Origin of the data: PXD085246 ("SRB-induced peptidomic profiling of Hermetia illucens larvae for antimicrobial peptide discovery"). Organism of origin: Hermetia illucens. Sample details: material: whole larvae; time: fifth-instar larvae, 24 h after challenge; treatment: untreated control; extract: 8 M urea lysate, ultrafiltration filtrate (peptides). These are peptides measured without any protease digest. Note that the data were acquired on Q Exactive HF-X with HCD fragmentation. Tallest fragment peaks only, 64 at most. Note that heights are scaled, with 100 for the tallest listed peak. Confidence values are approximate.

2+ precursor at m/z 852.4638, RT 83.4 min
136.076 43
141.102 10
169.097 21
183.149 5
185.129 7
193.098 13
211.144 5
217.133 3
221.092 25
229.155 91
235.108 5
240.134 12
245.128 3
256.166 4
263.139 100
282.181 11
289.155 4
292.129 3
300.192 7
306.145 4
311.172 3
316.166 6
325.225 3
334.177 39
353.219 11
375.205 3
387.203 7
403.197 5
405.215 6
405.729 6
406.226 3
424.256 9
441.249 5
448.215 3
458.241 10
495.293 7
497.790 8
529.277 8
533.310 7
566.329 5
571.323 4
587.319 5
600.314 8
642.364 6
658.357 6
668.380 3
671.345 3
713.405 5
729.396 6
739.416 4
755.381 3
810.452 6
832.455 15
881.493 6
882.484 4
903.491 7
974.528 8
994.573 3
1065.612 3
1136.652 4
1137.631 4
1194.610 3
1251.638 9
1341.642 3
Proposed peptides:
1. IAAPFAAAPLAAAYAAPF 98%
Modified residues: none | Molecular formula: C84H122N18O20 | Monoisotopic mass: 1702.9083 Da | Precursor error: +2.8 ppm | Bonds covered: 13 of 17 | Precursor neutral mass: 1702.913 Da | Stretches of unproven order: I1-A2, F5-A6, L10-A11, P17-F18
Annotated peaks:
263.14 → y2
136.08 → Imm-Y
334.18 → y3
240.13 → internal AAP
353.22 → b4
282.18 → internal APL
458.24 → internal PFAAA
424.26 → internal PLAAA
185.13 → b2
387.20 → y4-H2O
316.17 → y3-H2O
405.22 → y4
810.45 → b9
642.36 → b7
587.32 → internal PLAAAY
403.20 → internal YAAP
713.41 → b8
571.32 → b6
256.17 → b3
306.15 → internal AAY
1136.65 → b13
994.57 → b11
311.17 → internal AAAP
245.13 → y2-H2O
325.23 → a4
1065.61 → b12